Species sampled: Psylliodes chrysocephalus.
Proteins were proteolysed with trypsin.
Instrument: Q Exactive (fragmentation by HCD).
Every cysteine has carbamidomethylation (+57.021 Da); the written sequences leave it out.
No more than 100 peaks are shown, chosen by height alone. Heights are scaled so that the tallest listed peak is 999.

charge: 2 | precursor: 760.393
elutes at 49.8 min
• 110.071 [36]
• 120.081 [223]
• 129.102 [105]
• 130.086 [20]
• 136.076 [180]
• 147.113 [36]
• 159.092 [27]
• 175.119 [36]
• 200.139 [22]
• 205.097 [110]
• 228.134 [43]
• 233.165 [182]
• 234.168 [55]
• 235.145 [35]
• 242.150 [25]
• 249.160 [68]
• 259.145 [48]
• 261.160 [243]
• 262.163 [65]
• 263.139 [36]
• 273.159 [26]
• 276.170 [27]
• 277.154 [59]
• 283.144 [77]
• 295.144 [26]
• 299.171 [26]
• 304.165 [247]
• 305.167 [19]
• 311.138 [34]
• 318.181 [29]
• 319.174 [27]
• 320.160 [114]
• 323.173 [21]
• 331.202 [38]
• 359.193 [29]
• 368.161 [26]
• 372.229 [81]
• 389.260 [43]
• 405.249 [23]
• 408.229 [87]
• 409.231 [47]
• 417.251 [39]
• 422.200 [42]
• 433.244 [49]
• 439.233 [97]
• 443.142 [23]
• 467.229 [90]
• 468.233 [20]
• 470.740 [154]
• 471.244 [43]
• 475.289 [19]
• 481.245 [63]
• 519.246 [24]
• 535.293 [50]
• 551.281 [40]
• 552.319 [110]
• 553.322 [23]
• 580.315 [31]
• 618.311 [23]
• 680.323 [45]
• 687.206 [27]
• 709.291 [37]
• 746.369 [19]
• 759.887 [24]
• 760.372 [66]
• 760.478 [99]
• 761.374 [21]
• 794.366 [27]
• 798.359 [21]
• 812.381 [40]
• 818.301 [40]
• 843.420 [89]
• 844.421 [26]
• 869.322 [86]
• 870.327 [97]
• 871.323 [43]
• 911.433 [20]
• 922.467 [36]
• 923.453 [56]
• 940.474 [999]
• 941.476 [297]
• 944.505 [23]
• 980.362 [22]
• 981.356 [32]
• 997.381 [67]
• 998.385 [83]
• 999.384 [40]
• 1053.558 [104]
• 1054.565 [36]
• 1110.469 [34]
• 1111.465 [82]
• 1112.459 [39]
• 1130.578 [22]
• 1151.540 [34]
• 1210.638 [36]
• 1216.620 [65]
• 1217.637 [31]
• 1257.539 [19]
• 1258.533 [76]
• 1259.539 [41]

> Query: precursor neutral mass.
(m/z − 1.00728) × 2 = 1518.771 Da.

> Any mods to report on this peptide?
None.

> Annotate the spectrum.
147.11 y1, 519.25 y4, 618.31 y5, 746.37 y6, 843.42 y7, 940.47 y8, 470.74 y8^2, 1053.56 y9, 1216.62 y10, 205.10 b2, 304.17 b3, 467.23 b4, 580.32 b5, 1130.58 b10, 129.10 y1-H2O, 130.09 y1-NH3, 922.47 y8-H2O, 923.45 y8-NH3, 276.17 a3, 439.23 a4, 552.32 a5, 200.14 int. QV-CO, 228.13 int. QV, 235.15 int. VY-CO, 249.16 int. YL-CO, 263.14 int. VY, 277.15 int. YL, 320.16 int. GVY, 323.17 int. PPQ, 433.24 int. GVYL, 551.28 int. PPQVE, 680.32 int. PPQVEE, 120.08 imm F, 136.08 imm Y, 305.17 b3+i, 468.23 b4+i, 471.24 y8^2+i, 553.32 a5+i, 844.42 y7+i, 941.48 y8+i, 1054.57 y9+i

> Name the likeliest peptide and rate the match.
FGVYLPPQVEENK
Assignment confidence: 0.99
Not ruled out: n/a

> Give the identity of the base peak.
The identity of the m/z 940.474 peak is y8: the last 8 residues (PPQVEENK), charge 1+.

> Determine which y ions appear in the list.
y1, y4, y5, y6, y7, y8, y9 and y10.